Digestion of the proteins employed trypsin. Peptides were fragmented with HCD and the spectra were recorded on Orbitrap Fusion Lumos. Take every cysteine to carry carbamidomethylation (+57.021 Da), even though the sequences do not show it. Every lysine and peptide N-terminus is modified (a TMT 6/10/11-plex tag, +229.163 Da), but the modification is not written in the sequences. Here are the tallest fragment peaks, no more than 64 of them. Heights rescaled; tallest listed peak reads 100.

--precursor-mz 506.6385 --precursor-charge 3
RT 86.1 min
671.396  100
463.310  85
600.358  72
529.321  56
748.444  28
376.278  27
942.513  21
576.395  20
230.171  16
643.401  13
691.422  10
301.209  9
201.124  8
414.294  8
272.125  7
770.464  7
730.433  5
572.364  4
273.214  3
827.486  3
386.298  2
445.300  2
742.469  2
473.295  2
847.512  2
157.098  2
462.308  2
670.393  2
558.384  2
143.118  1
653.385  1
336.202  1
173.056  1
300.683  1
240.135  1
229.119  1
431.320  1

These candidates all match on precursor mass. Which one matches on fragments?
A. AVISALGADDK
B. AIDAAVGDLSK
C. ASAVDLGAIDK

(B)
Ion matches (b and y): 2 for A, 14 for B and 2 for C.

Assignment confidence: 0.99
Matched peaks: 157.098 -> internal VG; 173.056 -> internal GD; 201.124 -> internal LS; 229.119 -> internal ID; 230.171 -> intact tag; 272.125 -> internal VGD; 273.214 -> a1; 301.209 -> b1; 376.278 -> y1; 386.298 -> a2; 414.294 -> b2; 445.300 -> y2-H2O; 463.310 -> y2; 529.321 -> b3; 558.384 -> y3-H2O; 572.364 -> a4; 576.395 -> y3; 600.358 -> b4; 643.401 -> a5; 653.385 -> b5-H2O; 671.396 -> b5; 691.422 -> y4; 730.433 -> y5-H2O; 742.469 -> a6; 748.444 -> y5; 770.464 -> b6; 827.486 -> b7; 847.512 -> y6; 942.513 -> b8